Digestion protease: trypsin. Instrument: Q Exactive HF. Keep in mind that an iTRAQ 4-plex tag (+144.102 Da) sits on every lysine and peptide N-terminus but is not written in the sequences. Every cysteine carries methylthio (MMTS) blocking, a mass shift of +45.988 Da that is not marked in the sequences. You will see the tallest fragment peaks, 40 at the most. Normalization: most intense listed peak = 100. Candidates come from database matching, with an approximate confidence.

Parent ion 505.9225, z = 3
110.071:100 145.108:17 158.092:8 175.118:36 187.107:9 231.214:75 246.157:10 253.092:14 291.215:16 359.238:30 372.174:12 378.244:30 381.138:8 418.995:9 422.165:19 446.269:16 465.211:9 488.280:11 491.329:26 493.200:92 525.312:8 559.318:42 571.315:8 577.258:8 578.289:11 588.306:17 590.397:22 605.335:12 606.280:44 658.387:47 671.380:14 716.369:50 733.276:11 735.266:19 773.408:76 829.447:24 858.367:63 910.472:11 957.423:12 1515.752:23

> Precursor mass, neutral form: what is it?
1514.746 Da, i.e. (m/z − 1.00728) × 3.

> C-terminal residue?
R (arginine).

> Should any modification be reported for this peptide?
Yes, report deamidation on N6.

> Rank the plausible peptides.
1) CQAIHN[Deamidated]VAEAIR: 0.99

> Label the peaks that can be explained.
imm(H) = 110.071, b3 = 493.200, y7 = 773.408, b6 = 858.367, y6 = 658.387, b4 = 606.280, y5 = 559.318, y1 = 175.118, y3 = 359.238, p = 1515.752, b2 = 422.165, whole tag = 145.108, internal-HN[Deamidated] = 253.092, b7 = 957.423, b5++ = 372.174, y4 = 488.280, a4 = 578.289, y8 = 910.472, a3 = 465.211, y1-NH3 = 158.092

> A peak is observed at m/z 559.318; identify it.
Ion: y5. m/z: 559.318. Corresponds to the last 5 residues (AEAIR), charge 1+.

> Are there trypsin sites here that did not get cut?
No site was missed.